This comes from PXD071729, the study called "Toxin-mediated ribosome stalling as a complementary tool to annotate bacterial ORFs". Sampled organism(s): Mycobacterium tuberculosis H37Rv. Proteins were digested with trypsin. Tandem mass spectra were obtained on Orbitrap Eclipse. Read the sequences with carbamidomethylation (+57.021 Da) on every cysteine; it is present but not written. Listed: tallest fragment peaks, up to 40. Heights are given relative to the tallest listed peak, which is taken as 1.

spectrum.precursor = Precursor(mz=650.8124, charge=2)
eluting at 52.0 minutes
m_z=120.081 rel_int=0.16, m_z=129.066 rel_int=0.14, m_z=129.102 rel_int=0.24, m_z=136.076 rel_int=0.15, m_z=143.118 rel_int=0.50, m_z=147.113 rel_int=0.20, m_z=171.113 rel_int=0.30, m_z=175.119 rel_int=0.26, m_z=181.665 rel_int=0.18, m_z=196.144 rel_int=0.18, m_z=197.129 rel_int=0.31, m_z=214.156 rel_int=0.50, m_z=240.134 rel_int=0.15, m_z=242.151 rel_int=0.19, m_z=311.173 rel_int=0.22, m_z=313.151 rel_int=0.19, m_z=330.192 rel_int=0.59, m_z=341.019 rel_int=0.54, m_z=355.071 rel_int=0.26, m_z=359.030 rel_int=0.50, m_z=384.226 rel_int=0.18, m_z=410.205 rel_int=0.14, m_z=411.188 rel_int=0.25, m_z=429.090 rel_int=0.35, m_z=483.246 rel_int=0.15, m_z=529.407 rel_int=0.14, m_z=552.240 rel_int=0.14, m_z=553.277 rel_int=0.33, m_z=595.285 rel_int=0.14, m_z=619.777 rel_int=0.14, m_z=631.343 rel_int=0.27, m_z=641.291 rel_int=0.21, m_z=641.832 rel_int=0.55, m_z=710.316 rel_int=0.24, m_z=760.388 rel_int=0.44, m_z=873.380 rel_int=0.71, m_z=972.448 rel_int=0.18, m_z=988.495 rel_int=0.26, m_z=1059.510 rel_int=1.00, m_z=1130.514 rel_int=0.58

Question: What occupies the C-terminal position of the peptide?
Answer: The residue is arginine (R).

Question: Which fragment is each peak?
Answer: 136.076 (imm(Y)), 143.118 (a(2)), 171.113 (b(2)), 175.119 (y(1)), 214.156 (a(3)), 242.151 (b(3)), 311.173 (b(4)-H2O), 595.285 (y(4)), 710.316 (y(5)), 873.380 (y(6)), 972.448 (y(7)), 1130.514 (y(9))

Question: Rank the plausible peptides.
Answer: AVASVYDEYQR 0.99

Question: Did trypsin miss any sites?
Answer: Zero missed sites.

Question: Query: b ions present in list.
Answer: b2 and b3.